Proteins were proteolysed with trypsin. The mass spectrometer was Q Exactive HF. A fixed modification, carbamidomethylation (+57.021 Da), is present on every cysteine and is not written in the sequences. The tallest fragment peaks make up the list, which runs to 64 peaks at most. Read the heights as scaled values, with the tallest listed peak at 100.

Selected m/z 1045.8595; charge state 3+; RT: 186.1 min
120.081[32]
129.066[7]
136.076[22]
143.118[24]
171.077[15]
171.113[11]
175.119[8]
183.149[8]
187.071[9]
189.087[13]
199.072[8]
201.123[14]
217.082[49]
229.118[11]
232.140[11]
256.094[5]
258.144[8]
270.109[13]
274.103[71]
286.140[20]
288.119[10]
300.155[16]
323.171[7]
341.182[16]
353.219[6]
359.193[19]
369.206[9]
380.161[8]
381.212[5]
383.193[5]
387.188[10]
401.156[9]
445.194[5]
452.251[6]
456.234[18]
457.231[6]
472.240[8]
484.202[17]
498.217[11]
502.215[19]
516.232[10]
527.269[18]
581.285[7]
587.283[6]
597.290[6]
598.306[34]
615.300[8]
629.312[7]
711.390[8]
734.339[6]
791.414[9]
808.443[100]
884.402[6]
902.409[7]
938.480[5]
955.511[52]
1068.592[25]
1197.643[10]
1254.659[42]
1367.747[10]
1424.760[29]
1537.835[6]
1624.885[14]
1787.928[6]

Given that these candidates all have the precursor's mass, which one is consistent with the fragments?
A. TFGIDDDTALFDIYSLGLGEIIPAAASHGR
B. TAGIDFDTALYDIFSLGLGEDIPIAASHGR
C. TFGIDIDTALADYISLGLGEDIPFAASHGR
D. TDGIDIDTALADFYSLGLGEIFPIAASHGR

Choice D (TDGIDIDTALADFYSLGLGEIFPIAASHGR). b and y ions with a match: 6 for A, 8 for B, 7 for C and 20 for D.

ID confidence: 0.99
Explained peaks: {"immonium F": 120.081, "immonium Y": 136.076, "int(GI-CO)": 143.118, "int(GI)": 171.113, "y1": 175.119, "int(AD)": 187.071, "a2": 189.087, "b2-H2O": 199.072, "int(SL)": 201.123, "b2": 217.082, "int(ID)": 229.118, "y2": 232.140, "b3-H2O": 256.094, "int(SLG)": 258.144, "int(DTA-H2O)": 270.109, "b3": 274.103, "int(DGI)": 286.140, "int(DTA)": 288.119, "int(LAD)": 300.155, "int(PIAA)": 353.219, "a4": 359.193, "b4": 387.188, "int(DIDT)": 445.194, "y4": 456.234, "int(IDID)": 457.231, "b5-H2O": 484.202, "b5": 502.215, "y5": 527.269, "y6-NH3": 581.285, "b6-H2O": 597.290, "y6": 598.306, "b6": 615.300, "y7": 711.390, "y8-NH3": 791.414, "y8": 808.443, "b9-H2O": 884.402, "b9": 902.409, "y9-NH3": 938.480, "y9": 955.511, "y10": 1068.592, "y11": 1197.643, "y12": 1254.659, "y13": 1367.747, "y14": 1424.760, "y16": 1624.885}